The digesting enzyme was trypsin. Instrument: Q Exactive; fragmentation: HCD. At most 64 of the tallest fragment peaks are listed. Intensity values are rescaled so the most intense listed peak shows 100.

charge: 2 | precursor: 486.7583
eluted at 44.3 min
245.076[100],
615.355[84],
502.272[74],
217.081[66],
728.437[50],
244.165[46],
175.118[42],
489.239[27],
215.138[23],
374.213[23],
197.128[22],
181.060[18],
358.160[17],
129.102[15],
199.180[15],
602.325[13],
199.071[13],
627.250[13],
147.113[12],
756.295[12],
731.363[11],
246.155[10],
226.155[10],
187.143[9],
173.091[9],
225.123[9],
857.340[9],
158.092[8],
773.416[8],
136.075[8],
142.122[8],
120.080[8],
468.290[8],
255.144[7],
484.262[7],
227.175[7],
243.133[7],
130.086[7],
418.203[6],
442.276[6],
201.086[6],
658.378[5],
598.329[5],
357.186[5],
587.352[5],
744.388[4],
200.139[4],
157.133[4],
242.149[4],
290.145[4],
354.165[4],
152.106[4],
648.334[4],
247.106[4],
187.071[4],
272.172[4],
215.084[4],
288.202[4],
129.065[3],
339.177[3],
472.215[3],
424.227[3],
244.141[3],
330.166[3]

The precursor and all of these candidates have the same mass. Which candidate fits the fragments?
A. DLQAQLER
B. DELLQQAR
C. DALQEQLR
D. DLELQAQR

DELLQQAR, listed as B. The b and y ions that match come to 2 for A, 8 for B, 3 for C and 6 for D.

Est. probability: 99%
Peak labels: y(1)-NH3 = 158.092, y(1) = 175.118, LL-CO internal = 199.180, EL-CO internal = 215.138, a(2) = 217.081, EL-H2O internal = 225.123, LL internal = 227.175, LQ internal = 242.149, EL internal = 243.133, b(2) = 245.076, y(2) = 246.155, a(3) = 330.166, y(3)-NH3 = 357.186, b(3) = 358.160, y(3) = 374.213, y(4)-H2O = 484.262, y(4) = 502.272, y(5)-NH3 = 598.329, y(5) = 615.355, y(6) = 728.437